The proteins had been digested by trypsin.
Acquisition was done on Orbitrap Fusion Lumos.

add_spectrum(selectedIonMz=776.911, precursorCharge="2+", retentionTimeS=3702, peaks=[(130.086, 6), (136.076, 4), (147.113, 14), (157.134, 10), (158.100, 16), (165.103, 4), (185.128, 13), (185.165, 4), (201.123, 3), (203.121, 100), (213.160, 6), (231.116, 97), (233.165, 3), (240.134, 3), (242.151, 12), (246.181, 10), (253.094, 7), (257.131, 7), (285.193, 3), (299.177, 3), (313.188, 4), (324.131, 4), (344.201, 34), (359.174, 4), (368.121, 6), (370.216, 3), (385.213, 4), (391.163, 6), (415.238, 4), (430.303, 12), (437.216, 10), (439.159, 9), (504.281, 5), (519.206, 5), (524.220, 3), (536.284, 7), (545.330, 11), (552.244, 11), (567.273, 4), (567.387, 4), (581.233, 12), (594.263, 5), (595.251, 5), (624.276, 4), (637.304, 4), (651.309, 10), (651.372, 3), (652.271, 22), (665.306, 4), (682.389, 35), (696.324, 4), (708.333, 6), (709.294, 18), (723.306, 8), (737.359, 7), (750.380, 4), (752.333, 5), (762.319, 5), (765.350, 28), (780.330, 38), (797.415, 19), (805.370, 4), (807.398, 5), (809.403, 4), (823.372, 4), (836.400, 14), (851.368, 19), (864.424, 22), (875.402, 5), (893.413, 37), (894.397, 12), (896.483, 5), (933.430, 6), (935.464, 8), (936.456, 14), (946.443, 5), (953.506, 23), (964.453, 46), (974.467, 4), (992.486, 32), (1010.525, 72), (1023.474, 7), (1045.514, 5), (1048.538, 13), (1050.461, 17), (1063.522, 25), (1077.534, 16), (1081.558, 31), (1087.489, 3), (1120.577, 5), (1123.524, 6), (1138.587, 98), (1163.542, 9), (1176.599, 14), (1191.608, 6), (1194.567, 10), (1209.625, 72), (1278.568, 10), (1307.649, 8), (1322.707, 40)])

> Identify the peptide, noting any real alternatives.
MVLAGAGGVDHDALVK (prob. 99%)

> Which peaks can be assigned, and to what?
{"147.113": "y1", "246.181": "y2", "430.303": "y4", "545.330": "y5", "682.389": "y6", "797.415": "y7", "896.483": "y8", "953.506": "y9", "1010.525": "y10", "1081.558": "y11", "1138.587": "y12", "1209.625": "y13", "1322.707": "y14", "231.116": "b2", "344.201": "b3", "415.238": "b4", "1123.524": "b12", "1194.567": "b13", "1307.649": "b14", "130.086": "y1-NH3", "1120.577": "y12-H2O", "1191.608": "y13-H2O", "203.121": "a2", "157.134": "int. LA-CO", "185.128": "int. LA", "185.165": "int. VL-CO", "213.160": "int. VL", "242.151": "int. LAG", "253.094": "int. DH", "313.188": "int. LAGA", "324.131": "int. HDA", "368.121": "int. DHD", "437.216": "int. HDAL", "439.159": "int. DHDA"}
Probably co-isolated: FQDIGVENSEEMR (2+), giving b3 391.163, y9 1050.461, y10 1163.542, y11 1278.568